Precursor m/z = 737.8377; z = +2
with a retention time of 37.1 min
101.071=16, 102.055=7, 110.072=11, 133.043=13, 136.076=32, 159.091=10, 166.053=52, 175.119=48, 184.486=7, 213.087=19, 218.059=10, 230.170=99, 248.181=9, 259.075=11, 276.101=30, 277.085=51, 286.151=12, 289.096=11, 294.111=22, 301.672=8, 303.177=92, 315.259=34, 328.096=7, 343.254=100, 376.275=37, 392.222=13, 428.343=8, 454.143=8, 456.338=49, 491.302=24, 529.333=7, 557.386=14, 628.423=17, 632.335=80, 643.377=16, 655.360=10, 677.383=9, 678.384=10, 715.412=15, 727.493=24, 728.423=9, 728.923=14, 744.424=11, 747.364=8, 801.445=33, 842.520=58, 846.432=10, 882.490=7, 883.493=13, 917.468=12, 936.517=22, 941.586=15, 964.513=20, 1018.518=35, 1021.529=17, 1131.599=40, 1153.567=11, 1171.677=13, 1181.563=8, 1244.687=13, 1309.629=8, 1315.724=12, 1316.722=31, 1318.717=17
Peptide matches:
1. [TMT6plex]-LWNTGYGC[Carbamidomethyl]QM[Oxidation] (confidence 99%)
PTMs: a TMT 6/10/11-plex tag on the N-terminus, carbamidomethylation on C8 and oxidation on M10; Molecular formula: C61[13C]4H96N15[15N]O19S2; Monoisotopic mass: 1473.6584 Da; Precursor error: +1.7 ppm; Intensity explained: 42%; Observed mass: 1473.661 Da; Peptide ends: one end was not made by the enzyme
Annotation: {"b1": 343.254, "intact tag": 230.170, "y1": 166.053, "y2-NH3": 277.085, "a1": 315.259, "b5": 801.445, "imm. Y": 136.076, "y2-H2O": 276.101, "a6": 936.517, "y2": 294.111, "b6": 964.513, "b7": 1021.529, "imm. Q": 101.071, "b3": 643.377, "imm. C(cam)": 133.043, "a8": 1153.567, "b4": 744.424, "imm. W": 159.091, "y3": 454.143, "b8": 1181.563, "b9": 1309.629, "y1-CH4SO": 102.055, "b2": 529.333}

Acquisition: The sample was taken from Oceanidesulfovibrio marinus. Conditions of this sample: run type: fraction series; strain: CS1; material: cells. The proteins were cleaved with trypsin. MS/MS on Q Exactive Plus, fragmentation by HCD.